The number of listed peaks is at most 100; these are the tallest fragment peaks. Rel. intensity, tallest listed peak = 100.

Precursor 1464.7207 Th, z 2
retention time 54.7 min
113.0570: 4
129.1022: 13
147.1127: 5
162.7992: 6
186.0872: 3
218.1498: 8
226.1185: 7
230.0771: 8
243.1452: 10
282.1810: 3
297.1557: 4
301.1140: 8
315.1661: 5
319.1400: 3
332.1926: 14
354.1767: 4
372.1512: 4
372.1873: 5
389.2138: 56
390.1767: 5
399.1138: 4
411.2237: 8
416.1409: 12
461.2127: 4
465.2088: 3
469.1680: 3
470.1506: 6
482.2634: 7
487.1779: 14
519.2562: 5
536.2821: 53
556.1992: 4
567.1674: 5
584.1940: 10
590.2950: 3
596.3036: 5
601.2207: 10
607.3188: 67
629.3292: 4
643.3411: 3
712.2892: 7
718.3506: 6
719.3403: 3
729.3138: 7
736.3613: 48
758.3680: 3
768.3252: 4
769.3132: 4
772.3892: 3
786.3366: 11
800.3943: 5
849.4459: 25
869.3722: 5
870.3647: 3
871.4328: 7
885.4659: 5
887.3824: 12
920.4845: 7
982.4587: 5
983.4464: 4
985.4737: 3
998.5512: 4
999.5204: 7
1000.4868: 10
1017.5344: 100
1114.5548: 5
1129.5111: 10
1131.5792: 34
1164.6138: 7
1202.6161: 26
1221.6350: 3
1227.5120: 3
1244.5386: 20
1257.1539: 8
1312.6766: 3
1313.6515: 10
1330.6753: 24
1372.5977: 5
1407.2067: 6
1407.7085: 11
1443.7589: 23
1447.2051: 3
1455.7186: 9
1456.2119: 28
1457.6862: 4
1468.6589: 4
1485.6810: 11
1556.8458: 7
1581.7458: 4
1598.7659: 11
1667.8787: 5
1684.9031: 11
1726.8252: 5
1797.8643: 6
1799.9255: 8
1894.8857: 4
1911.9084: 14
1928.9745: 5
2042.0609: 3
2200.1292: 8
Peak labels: 147.1127 (y1), 218.1498 (y2), 332.1926 (y3), 389.2138 (y4), 536.2821 (y5), 607.3188 (y6), 736.3613 (y7), 849.4459 (y8), 920.4845 (y9), 1017.5344 (y10), 1131.5792 (y11), 1202.6161 (y12), 1330.6753 (y13), 1443.7589 (y14), 1556.8458 (y15), 1684.9031 (y16), 1799.9255 (y17), 1928.9745 (y18), 2042.0609 (y19), 2200.1292 (y21), 1164.6138 (y22 2+), 1221.6350 (y23 2+), 1257.1539 (y24 2+), 1407.2067 (y27 2+), 230.0771 (b2), 301.1140 (b3), 416.1409 (b4), 487.1779 (b5), 601.2207 (b6), 729.3138 (b7), 786.3366 (b8), 887.3824 (b9), 1129.5111 (b11), 1244.5386 (b12), 1372.5977 (b13), 1485.6810 (b14), 1598.7659 (b15), 1726.8252 (b16), 1797.8643 (b17), 1911.9084 (b18), 129.1022 (y1-H2O), 315.1661 (y3-NH3), 372.1873 (y4-NH3), 519.2562 (y5-NH3), 590.2950 (y6-NH3), 718.3506 (y7-H2O), 719.3403 (y7-NH3), 999.5204 (y10-H2O), 1114.5548 (y11-NH3), 1313.6515 (y13-NH3), 1667.8787 (y16-NH3), 399.1138 (b4-NH3), 469.1680 (b5-H2O), 470.1506 (b5-NH3), 584.1940 (b6-NH3), 712.2892 (b7-NH3), 768.3252 (b8-H2O), 769.3132 (b8-NH3), 869.3722 (b9-H2O), 870.3647 (b9-NH3), 982.4587 (b10-H2O), 983.4464 (b10-NH3), 1227.5120 (b12-NH3), 1468.6589 (b14-NH3), 1581.7458 (b15-NH3), 1894.8857 (b18-NH3), 1457.6862 (a14), 1455.7186 (p-H2O 2+), 1456.2119 (p-NH3 2+), 186.0872 (int(NA)), 243.1452 (int(NK)), 282.1810 (int(PAL)), 319.1400 (int(FGN)), 354.1767 (int(ANPA)), 372.1512 (int(NAN[Deamidated]A)), 390.1767 (int(AFGN)), 411.2237 (int(PALE)), 482.2634 (int(PALEA)), 629.3292 (int(PALEAF)), 1407.7085 (y27 2+ M+1)
Proposed peptide: DNAN[Deamidated]ANKGTLEDQIIQANPALEAFGNAK
Match confidence: very high, 98%
Modifications: deamidation on N4; Matched intensity: 91%; Bond coverage: 27 of 27; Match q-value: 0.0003; Protein: Myosin-6 (MYH6, P13533); Organism: Homo sapiens; Precursor neutral mass: 2927.427 Da

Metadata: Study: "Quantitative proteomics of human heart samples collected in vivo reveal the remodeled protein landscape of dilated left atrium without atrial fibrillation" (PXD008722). The specimen is from Homo sapiens. The sample: material: right atrium biopsy; clinical group: mitral valve regurgitation; fraction: 3. Enzyme: trypsin. The instrument was Q Exactive, and the fragmentation method was HCD.